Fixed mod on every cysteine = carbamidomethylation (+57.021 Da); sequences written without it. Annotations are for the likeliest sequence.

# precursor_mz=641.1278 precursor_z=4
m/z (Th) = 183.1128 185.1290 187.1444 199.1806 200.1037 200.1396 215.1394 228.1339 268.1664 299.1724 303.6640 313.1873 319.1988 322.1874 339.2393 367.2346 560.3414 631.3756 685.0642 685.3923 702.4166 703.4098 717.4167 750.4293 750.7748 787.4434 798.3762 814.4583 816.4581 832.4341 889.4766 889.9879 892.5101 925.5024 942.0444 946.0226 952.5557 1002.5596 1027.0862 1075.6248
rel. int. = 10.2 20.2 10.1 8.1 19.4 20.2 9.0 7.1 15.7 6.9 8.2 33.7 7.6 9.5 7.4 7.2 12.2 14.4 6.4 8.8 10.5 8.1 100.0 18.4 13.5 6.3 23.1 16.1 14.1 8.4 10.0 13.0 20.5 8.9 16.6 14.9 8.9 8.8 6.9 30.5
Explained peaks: y(3)++ 187.1444, y(15)++ 814.4583, y(17)++ 892.5101, y(18)++ 942.0444, y(20)++ 1027.0862, y(20)+++ 685.0642, y(21)++ 1075.6248, y(21)+++ 717.4167, y(22)+++ 750.4293, b(2) 185.1290, b(3) 313.1873, internal AQ 200.1037, internal QV-CO 200.1396, internal QV 228.1339, internal PGI 268.1664, internal AQV 299.1724, internal VPGI 367.2346, y(20)+++ 13C 685.3923
Peptide call: LAQVPGIVGVKEATGNIDRAAQLIK
Confidence: 0.90
Modified residues: none
Molecular formula: C113H197N33O34
Monoisotopic mass: 2560.4701 Da
Precursor error: +4.7 ppm
Intensity explained: 61%
Precursor neutral mass: 2560.482 Da
Stretches of unproven order: L1-A2, G6-I7, G9-V10, K11-Q22, L23-K25

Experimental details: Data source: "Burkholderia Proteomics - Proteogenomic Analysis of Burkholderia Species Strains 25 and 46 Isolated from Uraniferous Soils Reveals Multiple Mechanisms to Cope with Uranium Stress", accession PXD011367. The sample material stems from Burkholderia sp. H5.7(2011). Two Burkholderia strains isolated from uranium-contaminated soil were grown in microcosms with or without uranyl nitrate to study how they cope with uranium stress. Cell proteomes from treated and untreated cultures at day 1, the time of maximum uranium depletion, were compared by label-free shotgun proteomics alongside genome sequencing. Conditions of this sample: strain: SRS-46; genome: SAMN08567954; material: cells; treatment: uranyl nitrate; dose: 1000 µM uranium; time: 1 day; medium: 4 M medium with 0.04% yeast extract. The sample was digested using trypsin. The instrument was Q Exactive.